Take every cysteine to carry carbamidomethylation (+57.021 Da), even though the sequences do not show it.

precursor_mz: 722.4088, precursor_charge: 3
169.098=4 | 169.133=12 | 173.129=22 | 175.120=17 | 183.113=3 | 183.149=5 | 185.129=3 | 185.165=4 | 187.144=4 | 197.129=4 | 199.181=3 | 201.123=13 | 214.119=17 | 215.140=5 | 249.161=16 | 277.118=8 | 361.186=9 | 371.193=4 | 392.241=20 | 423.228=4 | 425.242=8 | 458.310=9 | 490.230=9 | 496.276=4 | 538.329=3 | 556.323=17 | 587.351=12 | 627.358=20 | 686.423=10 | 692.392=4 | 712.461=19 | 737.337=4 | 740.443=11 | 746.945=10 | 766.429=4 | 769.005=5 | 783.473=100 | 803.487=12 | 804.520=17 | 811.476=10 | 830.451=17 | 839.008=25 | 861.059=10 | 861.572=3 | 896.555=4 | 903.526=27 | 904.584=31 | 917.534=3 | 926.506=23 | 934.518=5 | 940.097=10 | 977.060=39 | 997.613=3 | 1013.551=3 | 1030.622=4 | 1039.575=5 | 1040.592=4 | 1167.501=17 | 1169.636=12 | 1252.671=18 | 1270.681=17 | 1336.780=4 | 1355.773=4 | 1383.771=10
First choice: (ac)-GIFEALRPLETLPVEGLIR - 90%
Modified residues: acetylation on the N-terminus
Elemental formula: C100H165N25O28
Calculated monoisotopic mass: 2164.2256 Da
Precursor mass error: -9.7 ppm
Intensity explained: 49%
Source protein: Cytoplasmic dynein 1 heavy chain 1 (DYNC1H1, Q14204)
Residues: 2805-2823
Stretches of unproven order: G1-I2, L9-E10, G16-I18
Fragment ions: 169.13 (internal-PV-CO), 175.12 (y1), 185.13 (a2), 187.14 (internal-TL-CO), 197.13 (internal-PV), 215.14 (internal-TL), 277.12 (internal-FE), 392.24 (y7^2+), 458.31 (y4), 496.28 (internal-PVEGL), 587.35 (y5), 686.42 (y6), 746.95 (y13^2+), 783.47 (y7), 803.49 (y14^2+), 839.01 (y15^2+), 896.56 (y8), 903.53 (y16^2+), 926.51 (b8), 977.06 (y17^2+), 997.61 (y9), 1252.67 (b11-NH3), 1336.78 (y12)

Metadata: Material from Homo sapiens was analysed. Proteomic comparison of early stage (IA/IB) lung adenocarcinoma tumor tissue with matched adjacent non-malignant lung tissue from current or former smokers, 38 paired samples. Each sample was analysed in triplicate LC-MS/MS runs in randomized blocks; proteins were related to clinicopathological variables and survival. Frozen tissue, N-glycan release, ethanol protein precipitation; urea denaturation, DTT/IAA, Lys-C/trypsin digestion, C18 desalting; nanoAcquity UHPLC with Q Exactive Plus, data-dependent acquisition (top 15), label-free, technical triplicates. Sample details: material: lung tissue; clinical group: lung adenocarcinoma tumor; method: nanoLC-MS/MS, Q Exactive Plus, data-dependent, label-free. Protein digestion was performed with trypsin. Precursor fragmentation: HCD.